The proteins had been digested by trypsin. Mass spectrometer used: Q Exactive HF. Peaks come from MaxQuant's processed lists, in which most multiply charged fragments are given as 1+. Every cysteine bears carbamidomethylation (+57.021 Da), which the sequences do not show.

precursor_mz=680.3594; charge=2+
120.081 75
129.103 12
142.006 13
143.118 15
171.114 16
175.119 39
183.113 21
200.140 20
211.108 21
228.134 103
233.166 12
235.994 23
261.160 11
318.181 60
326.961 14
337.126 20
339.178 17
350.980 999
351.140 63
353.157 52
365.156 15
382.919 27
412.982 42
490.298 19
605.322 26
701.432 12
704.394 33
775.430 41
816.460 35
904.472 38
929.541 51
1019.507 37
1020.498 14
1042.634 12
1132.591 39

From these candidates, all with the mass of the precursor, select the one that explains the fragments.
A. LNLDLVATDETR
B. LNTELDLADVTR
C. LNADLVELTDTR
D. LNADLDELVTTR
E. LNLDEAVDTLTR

E fits best.

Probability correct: 99%
Fragment annotation:
y1: 175.119
a2: 200.140
b2-NH3: 211.108
b2: 228.134
y4: 490.298
y5: 605.322
y6: 704.394
y7: 775.430
y8: 904.472
y9: 1019.507
y10: 1132.591